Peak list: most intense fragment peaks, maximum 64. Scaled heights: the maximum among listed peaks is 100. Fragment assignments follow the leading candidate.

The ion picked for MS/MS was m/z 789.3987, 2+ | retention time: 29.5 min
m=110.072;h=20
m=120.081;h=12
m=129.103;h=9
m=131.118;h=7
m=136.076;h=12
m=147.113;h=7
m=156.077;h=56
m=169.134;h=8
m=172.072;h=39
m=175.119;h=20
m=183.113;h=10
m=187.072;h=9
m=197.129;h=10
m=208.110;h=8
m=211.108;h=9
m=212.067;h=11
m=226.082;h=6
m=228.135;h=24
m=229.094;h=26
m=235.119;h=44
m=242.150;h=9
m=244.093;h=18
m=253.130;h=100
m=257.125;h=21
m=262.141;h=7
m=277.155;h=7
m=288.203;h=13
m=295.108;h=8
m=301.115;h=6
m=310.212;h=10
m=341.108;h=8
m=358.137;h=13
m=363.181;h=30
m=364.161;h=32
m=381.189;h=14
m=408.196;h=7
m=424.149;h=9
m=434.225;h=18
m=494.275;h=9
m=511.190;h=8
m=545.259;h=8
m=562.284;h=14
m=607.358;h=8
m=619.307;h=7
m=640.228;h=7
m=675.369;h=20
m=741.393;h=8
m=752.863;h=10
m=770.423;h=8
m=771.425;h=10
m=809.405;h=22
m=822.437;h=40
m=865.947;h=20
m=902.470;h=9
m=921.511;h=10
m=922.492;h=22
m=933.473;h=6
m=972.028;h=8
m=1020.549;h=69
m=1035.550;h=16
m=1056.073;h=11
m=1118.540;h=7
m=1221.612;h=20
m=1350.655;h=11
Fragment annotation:
120.081: imm. F
129.103: y1-H2O
147.113: y1
211.108: b2-NH3
228.135: b2
262.141: y2
301.115: int(NEG)
434.225: y4
545.259: y5-NH3
562.284: y5
675.369: y6
822.437: y7
921.511: y8
1035.550: y9
1221.612: y11
1350.655: y12
Candidate: LNEGENVFLQATDK
Est. probability: 99%
Next best: none found
Molecular formula: C68H108N18O25
Calculated mass: 1576.7733 Da
Error: +6.0 ppm
Matched intensity: 22%
Backbone bonds with an ion: 10 of 13
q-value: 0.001
Measured neutral mass: 1576.783 Da
Stretches of unproven order: L1-N2, G4-E5, A11-T12

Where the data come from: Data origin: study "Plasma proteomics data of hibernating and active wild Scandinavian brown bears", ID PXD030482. This one is from Ursus arctos arctos. Plasma proteomics of wild subadult Scandinavian brown bears sampled during hibernation (winter) and in the active state (summer). Paired winter and summer samples from the same bears allow identification of proteins linked to hibernation physiology. The sample: material: blood plasma (EDTA); extract: 50K MWCO filter permeate. The protein sample was treated with trypsin for digestion. Measured on Q Exactive HF (HCD).